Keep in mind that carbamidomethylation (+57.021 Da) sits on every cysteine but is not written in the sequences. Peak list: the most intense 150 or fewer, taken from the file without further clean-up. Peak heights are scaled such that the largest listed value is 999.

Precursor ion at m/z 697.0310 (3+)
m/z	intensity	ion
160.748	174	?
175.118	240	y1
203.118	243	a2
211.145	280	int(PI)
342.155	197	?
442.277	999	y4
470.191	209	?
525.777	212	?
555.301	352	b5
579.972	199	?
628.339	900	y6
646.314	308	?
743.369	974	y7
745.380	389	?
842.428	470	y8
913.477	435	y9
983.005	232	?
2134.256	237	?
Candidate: MVNPIVFFDIAVDGEPLGR
ID confidence: fairly confident
Chemical formula: C96H149N23O27S
Calculated monoisotopic mass: 2088.0714 Da
Mass error: -0.1 ppm
Matched intensity: 69%
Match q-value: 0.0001

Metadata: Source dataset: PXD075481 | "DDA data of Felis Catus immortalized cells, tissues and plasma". Sampled organism(s): Felis catus. The sample: material: brain tissue; health: healthy. Digestion: trypsin. The peptide ions were fragmented by HCD; the mass spectrometer was Q Exactive HF.